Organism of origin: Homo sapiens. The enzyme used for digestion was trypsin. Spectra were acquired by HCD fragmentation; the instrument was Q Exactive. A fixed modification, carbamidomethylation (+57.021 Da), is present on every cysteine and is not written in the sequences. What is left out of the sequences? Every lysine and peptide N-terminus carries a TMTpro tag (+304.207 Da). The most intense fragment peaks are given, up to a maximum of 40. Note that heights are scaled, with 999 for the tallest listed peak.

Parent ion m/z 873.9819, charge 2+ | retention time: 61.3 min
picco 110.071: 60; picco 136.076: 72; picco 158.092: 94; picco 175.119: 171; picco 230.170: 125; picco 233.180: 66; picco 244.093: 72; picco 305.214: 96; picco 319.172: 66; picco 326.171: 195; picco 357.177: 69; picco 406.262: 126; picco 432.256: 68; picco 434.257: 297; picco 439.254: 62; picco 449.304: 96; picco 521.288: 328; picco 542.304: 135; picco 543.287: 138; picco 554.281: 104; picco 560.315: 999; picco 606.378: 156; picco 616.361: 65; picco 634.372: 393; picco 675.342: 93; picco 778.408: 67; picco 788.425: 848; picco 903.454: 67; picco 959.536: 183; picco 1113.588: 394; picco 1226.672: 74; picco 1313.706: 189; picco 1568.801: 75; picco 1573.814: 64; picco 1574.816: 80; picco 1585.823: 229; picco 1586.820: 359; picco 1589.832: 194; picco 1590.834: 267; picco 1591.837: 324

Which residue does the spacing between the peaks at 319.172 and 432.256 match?
Subtraction gives 113.084, which matches the residue mass of leucine or isoleucine (L/I) (113.084).

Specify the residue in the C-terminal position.
R = arginine.

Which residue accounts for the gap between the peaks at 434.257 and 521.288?
Observed difference: 87.031. Matching residue: serine (S). Residue mass: 87.032.

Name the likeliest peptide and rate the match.
ESLPIDIDQLSGR
Confidence: 99%

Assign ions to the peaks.
y5 560.32
y7 788.43
y10 1113.59
b3 634.37
b2 521.29
b1 434.26
internal PID 326.17
y12 1313.71
b6 959.54
y1 175.12
a3 606.38
y5-NH3 543.29
y5-H2O 542.30
a1 406.26
internal PIDID 554.28
intact tag 305.21
y1-NH3 158.09
y6 675.34
y11 1226.67
internal DQ 244.09
internal IDQ 357.18
y4 432.26
y8 903.45
y3 319.17
b3-H2O 616.36
internal LPID 439.25

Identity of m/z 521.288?
The identity of the m/z 521.288 peak is b2: the first 2 residues (ES), charge 1+.

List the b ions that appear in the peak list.
b1, b2, b3 and b6.